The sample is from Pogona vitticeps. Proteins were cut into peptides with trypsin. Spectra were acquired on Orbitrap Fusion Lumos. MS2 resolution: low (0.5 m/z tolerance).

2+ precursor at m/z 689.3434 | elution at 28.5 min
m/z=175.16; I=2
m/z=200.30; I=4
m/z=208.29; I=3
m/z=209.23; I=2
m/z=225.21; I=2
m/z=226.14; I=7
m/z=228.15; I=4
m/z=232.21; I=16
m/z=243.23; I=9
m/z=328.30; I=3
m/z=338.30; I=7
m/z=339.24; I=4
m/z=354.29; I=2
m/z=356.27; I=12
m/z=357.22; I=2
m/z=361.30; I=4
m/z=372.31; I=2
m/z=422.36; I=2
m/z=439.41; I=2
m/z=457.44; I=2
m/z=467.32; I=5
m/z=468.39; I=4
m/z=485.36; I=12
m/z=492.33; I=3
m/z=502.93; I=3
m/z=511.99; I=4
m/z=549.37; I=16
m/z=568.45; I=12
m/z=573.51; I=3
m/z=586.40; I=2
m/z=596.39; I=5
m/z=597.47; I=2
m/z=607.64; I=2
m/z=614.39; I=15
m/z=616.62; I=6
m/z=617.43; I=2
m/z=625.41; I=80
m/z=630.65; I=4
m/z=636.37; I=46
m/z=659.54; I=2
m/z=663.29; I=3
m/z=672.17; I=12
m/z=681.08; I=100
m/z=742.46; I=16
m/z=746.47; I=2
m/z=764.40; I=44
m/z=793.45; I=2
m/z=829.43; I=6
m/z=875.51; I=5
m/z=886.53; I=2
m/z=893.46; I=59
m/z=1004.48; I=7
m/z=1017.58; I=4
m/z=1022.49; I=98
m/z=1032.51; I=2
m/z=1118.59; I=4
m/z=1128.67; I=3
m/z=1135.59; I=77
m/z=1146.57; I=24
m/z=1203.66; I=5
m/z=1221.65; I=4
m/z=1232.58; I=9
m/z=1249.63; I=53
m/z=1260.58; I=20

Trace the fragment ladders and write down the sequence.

Charge 2+ and m/z 689.3434 put the neutral mass of the precursor at 1376.672 Da.

Here is the y series, read from the C-terminus and starting from water plus a proton (19.018):
y1 175.16: +156.14 = R
y2 232.21: +57.05 = G
y3 361.30: +129.09 = E
y4 492.33: +131.03 = M
y5 549.37: +57.04 = G
y6 636.37: +87.00 = S
y7 764.40: +128.03 = K/Q
y8 893.46: +129.06 = E
y9 1022.49: +129.03 = E
y10 1135.59: +113.10 = L/I
y11 1249.63: +114.04 = N
From the final y ion to the whole peptide (MH+): 128.05 = K/Q

Here is the b series, read from the N-terminus and starting from a proton (1.007):
b2 243.23: +242.22 = a gap consistent with E + L/I, or K/Q + N
b3 356.27: +113.04 = L/I
b4 485.36: +129.09 = E
b5 614.39: +129.03 = E
b6 742.46: +128.07 = K/Q
b7 829.43: +86.97 = S
b8 886.53: +57.10 = G
b9 1017.58: +131.05 = M
b10 1146.57: +128.99 = E
b11 1203.66: +57.09 = G
Remaining mass between the last b ion and MH+ - H2O: 156.01 = R

The assignment is KNIEEKSGMEGR, and calculation gives its mass as 1376.672 Da. Telling L from I or K from Q takes more than these masses.

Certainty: near certain, 99%
Peak assignments: 175.16 y1 +R, 232.21 y2 +G, 361.30 y3 +E, 492.33 y4 +M, 549.37 y5 +G, 636.37 y6 +S, 764.40 y7 +K, 893.46 y8 +E, 1022.49 y9 +E, 511.99 y9^2+, 1135.59 y10 +I, 568.45 y10^2+, 1249.63 y11 +N, 625.41 y11^2+, 243.23 b2 +KN, 356.27 b3 +I, 485.36 b4 +E, 614.39 b5 +E, 742.46 b6 +K, 829.43 b7 +S, 886.53 b8 +G, 1017.58 b9 +M, 1146.57 b10 +E, 1203.66 b11 +G, 746.47 y7-18, 875.51 y8-18, 1004.48 y9-18, 1232.58 y11-17, 225.21 b2-18, 226.14 b2-17, 338.30 b3-18, 467.32 b4-18, 596.39 b5-18, 1128.67 b10-18, 328.30 a3, 586.40 a5, 357.22 b3 isotope